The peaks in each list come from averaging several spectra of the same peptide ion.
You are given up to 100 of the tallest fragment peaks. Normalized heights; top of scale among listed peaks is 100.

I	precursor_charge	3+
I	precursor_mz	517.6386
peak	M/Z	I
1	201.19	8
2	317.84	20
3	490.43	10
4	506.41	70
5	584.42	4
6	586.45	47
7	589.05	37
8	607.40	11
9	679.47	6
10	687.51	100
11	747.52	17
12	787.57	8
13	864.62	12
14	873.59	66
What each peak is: y6 = 586.45, y7 = 687.51, y9 = 873.59, b4 = 506.41, b5 = 607.40, b8 = 864.62, b7-H2O = 747.52, b12-H2O²⁺ = 589.05
Plausible peptides:
- RVIHTASVTAASPLK [90%]
Mods: none | Molecular formula: C68H119N21O20 | Explained intensity: 87% | Bond coverage: 5 of 14 | Order not shown by the fragments: R1-H4, S7-V8, A10-K15

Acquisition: Source species: Zea mays. Fragmented using HCD. The fragment scans are low resolution (about ±0.5 m/z).